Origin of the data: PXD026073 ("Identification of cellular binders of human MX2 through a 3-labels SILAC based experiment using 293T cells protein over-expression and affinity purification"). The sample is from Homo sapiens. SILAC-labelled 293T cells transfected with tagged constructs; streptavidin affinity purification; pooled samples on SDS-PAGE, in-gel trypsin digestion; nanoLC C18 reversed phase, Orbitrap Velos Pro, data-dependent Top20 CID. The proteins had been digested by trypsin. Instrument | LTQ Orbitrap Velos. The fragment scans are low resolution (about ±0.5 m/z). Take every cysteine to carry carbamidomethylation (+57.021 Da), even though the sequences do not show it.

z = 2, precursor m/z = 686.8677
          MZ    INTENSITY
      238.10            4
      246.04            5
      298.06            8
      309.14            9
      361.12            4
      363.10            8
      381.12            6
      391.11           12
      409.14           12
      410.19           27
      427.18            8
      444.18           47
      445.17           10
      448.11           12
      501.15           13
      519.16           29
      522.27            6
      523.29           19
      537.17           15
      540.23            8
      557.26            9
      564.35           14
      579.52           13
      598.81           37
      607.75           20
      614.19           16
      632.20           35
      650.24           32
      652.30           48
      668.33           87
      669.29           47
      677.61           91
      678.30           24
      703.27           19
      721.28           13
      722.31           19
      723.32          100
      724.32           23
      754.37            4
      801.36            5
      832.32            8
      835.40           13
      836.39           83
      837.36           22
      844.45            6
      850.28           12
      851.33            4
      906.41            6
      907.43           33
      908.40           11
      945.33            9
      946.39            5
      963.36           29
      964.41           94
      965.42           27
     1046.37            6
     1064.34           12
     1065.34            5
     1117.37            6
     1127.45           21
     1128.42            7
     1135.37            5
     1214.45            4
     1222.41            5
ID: TGSYGALAEITASK(+4)
Confidence in the match: 99%
Mods: a SILAC label on K14
Elemental formula: C59H93[2H]4N15O22
Bond coverage: 12 of 13
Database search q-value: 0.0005
Protein match: Protein phosphatase 1 regulatory subunit 12A (PPP1R12A, O14974)
Observed mass: 1371.721 Da
Order not shown by the fragments: T1-G2
Fragment annotation:
y7+ 723.32
y10+ 964.41
parent-H2O++ 677.61
y8+ 836.39
y6+ 652.30
b7-H2O+ 632.20
y9+ 907.43
b7+ 650.24
b6-H2O+ 519.16
b10+ 963.36
y10+ M+1 965.42
y4+ 410.19
y7+ M+1 724.32
y8+ M+1 837.36
y11+ 1127.45
y12++ 607.75
y5+ 523.29
b8-H2O+ 703.27
b6+ 537.17
y11++ 564.35
b8+ 721.28
b4-H2O+ 391.11
b11+ 1064.34
b9+ 850.28
b4+ 409.14
b5-H2O+ 448.11
y9+ M+1 908.40
y3+ 309.14
b10-H2O+ 945.33
b9-H2O+ 832.32
y11+ M+1 1128.42
b12-H2O+ 1117.37
a4+ 381.12
b11-H2O+ 1046.37
b3+ 246.04
b12+ 1135.37
b11+ M+1 1065.34
b13+ 1222.41
y12+ 1214.45
b9+ M+1 851.33
y2+ 238.10